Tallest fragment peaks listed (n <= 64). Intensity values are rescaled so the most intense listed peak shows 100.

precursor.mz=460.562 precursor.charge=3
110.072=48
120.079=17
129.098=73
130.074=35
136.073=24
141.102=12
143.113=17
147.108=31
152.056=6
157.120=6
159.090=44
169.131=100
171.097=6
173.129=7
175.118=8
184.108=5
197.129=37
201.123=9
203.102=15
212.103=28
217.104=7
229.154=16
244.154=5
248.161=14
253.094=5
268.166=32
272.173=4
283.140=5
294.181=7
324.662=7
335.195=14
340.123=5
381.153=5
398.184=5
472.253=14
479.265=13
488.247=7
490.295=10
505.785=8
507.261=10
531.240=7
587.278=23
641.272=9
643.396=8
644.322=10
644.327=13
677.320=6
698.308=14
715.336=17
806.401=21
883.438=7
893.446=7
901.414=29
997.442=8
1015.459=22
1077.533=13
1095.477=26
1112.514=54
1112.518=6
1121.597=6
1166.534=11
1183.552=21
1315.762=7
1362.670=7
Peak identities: 110.072 = H immonium | 159.090 = W immonium | 169.131 = a2 | 184.108 = int(PN-CO) | 197.129 = b2 | 212.103 = int(PN) | 248.161 = y2 | 253.094 = int(DH) | 268.166 = b3 | 283.140 = int(APN) | 335.195 = y3 | 340.123 = int(DHS) | 381.153 = int(QDH) | 398.184 = int(PNW) | 472.253 = y4 | 479.265 = b5 | 587.278 = y5 | 641.272 = int(PNWQD) | 698.308 = y6-NH3 | 715.336 = y6 | 901.414 = y7 | 997.442 = y8-H2O | 1015.459 = y8 | 1095.477 = y9-NH3 | 1112.514 = y9 | 1166.534 = y10-NH3 | 1183.552 = y10
Hits:
1. PVAPNWQDHSTK | 99%
Modified residues: none | Chemical formula: C61H90N18O19 | Matched intensity: 57% | Bond coverage: 9 of 11 | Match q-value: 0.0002 | Residues the ladder does not order: P1-V2, T11-K12

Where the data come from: enzyme=trypsin.